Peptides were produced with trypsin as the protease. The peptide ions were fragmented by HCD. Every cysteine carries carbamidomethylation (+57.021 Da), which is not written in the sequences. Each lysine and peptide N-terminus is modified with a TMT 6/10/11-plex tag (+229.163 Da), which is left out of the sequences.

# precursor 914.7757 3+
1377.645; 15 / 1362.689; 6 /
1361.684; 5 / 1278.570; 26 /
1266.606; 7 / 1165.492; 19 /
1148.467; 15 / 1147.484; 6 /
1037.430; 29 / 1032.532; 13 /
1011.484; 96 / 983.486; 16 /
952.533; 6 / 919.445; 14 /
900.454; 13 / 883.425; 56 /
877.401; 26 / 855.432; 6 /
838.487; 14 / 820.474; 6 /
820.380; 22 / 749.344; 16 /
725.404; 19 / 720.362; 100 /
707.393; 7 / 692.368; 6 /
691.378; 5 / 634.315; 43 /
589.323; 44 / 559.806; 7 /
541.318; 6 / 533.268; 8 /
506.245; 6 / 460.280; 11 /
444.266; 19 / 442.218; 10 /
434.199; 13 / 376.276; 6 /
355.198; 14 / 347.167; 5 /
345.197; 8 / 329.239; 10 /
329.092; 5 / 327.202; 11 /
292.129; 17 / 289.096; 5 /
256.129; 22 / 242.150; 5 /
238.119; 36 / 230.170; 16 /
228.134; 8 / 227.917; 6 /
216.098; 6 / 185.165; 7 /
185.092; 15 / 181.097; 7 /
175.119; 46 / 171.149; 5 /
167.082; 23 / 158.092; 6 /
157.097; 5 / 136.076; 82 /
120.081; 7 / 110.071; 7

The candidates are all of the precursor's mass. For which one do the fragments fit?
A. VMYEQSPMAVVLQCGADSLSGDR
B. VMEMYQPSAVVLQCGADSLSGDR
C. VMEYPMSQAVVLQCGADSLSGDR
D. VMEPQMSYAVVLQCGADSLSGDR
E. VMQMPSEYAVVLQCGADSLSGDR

Option B. Series b and y, matched ions: 14 for A, 18 for B, 15 for C, 15 for D and 14 for E.

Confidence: confident
Peak identities: y1 at 175.119 | y3 at 347.167 | y4 at 434.199 | y6 at 634.315 | y7 at 749.344 | y8 at 820.380 | y9 at 877.401 | y10 at 1037.430 | y11 at 1165.492 | y12 at 1278.570 | y13 at 1377.645 | b1 at 329.239 | b2 at 460.280 | b3 at 589.323 | b4 at 720.362 | b5 at 883.425 | b6 at 1011.484 | b9 at 1266.606 | y1-NH3 at 158.092 | y11-H2O at 1147.484 | y11-NH3 at 1148.467 | a4 at 692.368 | a5 at 855.432 | a6 at 983.486 | internal PS-CO at 157.097 | internal PS-H2O at 167.082 | internal PS at 185.092 | internal PSA-H2O at 238.119 | internal LQ at 242.150 | internal PSA at 256.129 | internal QC at 289.096 | internal YQ at 292.129 | internal PSAV at 355.198 | imm(Y) at 136.076 | tag ion at 230.170